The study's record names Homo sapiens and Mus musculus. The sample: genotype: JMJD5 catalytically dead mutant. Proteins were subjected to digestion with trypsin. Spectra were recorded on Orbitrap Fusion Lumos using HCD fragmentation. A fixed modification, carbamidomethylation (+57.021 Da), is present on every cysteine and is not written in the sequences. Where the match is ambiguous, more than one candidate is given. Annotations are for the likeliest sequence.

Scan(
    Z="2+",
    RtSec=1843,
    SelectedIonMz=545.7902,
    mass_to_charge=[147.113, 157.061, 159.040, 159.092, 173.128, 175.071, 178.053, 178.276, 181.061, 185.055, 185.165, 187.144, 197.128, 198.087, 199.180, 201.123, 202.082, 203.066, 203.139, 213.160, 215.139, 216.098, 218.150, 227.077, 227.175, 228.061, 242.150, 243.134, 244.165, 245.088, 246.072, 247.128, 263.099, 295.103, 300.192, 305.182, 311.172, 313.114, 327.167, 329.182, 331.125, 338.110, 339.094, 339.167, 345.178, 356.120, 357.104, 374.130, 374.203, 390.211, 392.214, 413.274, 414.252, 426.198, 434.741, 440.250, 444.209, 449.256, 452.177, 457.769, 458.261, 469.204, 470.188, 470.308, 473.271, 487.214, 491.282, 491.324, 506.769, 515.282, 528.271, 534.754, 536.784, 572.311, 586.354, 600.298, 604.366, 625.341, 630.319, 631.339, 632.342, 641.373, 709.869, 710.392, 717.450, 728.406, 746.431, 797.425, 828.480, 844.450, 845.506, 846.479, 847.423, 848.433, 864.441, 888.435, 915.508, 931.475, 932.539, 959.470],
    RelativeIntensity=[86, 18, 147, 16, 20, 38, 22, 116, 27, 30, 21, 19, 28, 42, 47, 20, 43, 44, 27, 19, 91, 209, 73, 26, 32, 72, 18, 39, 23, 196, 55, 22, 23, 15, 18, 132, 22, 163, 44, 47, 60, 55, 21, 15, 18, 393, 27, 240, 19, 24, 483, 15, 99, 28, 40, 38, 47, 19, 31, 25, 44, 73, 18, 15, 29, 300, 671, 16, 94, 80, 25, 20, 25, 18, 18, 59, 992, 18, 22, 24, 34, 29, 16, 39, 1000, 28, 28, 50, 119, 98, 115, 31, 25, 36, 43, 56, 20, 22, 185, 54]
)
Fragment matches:
ion	m/z
y1 +K	147.113
y2 +A	218.150
y3 +S	305.182
y4 +S	392.214
y5 +V	491.282
y6 +I	604.366
y7 +L	717.450
y8 +Q	845.506
y9 +S	932.539
b1 +[+43.0058]-D	159.040
b2 +S	246.072
b3 +Q	374.130
b4 +L	487.214
b5 +I	600.298
y2-17	201.123
y4-18	374.203
y5-18	473.271
y6-18	586.354
y8-17	828.480
y8-18(2+)	414.252
y9-17	915.508
y9-18(2+)	457.769
y9-17(2+)	458.261
b2-18	228.061
b3-18	356.120
b3-17	357.104
b4-18	469.204
b4-17	470.188
precursor-18(2+)	536.784
int(SS-18)	157.061
int(SS)	175.071
int(IV-28)	185.165
int(SQ-18)	198.087
int(LI-28)	199.180
int(IV)	213.160
int(SQ)	216.098
int(LI)	227.175
int(QL)	242.150
int(IVS)	300.192
int(SQL-18)	311.172
int(SQL)	329.182
int(VSSA)	345.178
int(LIVS)	413.274
Sequences that fit:
* [+43.0058]-DSQLIVSSAK 0.85
Modified residues: carbamylation on the N-terminus; Monoisotopic mass: 1089.5666 Da; Precursor mass error: -0.7 ppm; Share of listed intensity explained: 72%; Bond coverage: 9 of 9; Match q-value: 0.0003; Protein: Wings apart-like protein homolog (WAPL, Q7Z5K2); Protein positions: 877-886; Species: Homo sapiens